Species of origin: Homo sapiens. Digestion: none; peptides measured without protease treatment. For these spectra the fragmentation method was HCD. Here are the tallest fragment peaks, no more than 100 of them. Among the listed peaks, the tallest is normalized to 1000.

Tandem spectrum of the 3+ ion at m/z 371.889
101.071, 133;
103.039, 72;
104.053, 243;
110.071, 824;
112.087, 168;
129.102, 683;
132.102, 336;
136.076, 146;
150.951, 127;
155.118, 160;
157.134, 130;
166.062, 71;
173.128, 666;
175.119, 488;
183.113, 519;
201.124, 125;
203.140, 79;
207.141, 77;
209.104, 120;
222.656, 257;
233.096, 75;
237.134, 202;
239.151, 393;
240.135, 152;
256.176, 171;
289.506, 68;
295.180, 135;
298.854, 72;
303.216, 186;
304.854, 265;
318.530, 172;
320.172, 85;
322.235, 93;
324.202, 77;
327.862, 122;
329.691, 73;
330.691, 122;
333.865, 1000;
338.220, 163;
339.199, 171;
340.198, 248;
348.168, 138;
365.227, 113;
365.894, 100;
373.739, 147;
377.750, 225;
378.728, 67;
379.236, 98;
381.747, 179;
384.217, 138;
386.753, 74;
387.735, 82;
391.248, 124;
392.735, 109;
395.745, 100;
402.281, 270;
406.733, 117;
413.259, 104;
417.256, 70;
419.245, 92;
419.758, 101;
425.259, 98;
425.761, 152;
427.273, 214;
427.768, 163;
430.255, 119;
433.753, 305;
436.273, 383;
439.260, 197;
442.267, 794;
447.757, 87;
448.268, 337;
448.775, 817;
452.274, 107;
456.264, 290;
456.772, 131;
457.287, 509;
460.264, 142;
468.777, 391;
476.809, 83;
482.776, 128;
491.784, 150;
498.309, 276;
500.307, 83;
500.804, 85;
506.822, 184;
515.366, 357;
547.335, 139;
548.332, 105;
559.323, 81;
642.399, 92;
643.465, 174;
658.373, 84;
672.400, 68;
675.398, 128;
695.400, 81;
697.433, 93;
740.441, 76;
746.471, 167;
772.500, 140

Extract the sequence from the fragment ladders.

The neutral mass calculated from the precursor m/z 371.889 and charge 3+ is 1112.645 Da.

y series read C-terminus first; origin at water plus a proton (19.018):
y1 132.102: +113.084 = L/I
y2 203.140: +71.038 = A
y3 340.198: +137.058 = H
Step from the last y ion to MH+: 773.45 = residues not identified by this step

b-ion series, N-terminus onward, starting at 1.007 (a proton):
b2 256.176: +255.169 = a mass that would fit R + V
b3 419.245: +163.069 = Y
b4 547.335: +128.090 = K
b5 675.398: +128.063 = Q

b 675.398 plus y 340.198 differs from the neutral mass plus two protons by 99.06 = V

From these steps alone: (255.169 Da)YKQVHAL. L is written for L/I.

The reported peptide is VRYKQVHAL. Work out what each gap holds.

255.169 Da is VR, whose residues add up to 255.170.
Calculated mass 1112.645 Da; observed 1112.645 Da.

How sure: very high
What each peak is: 101.071 (imm. Q), 110.071 (imm. H), 112.087 (imm. R-NH3), 132.102 (y1+), 136.076 (imm. Y), 203.140 (y2+), 239.151 (b2-NH3+), 256.176 (b2+), 329.691 (b5-NH3++), 340.198 (y3+), 378.728 (b6-H2O++), 387.735 (b6++), 391.248 (a3+), 419.245 (b3+), 456.264 (b7++), 482.776 (b8-H2O++), 491.784 (b8++), 547.335 (b4+), 658.373 (b5-NH3+), 675.398 (b5+)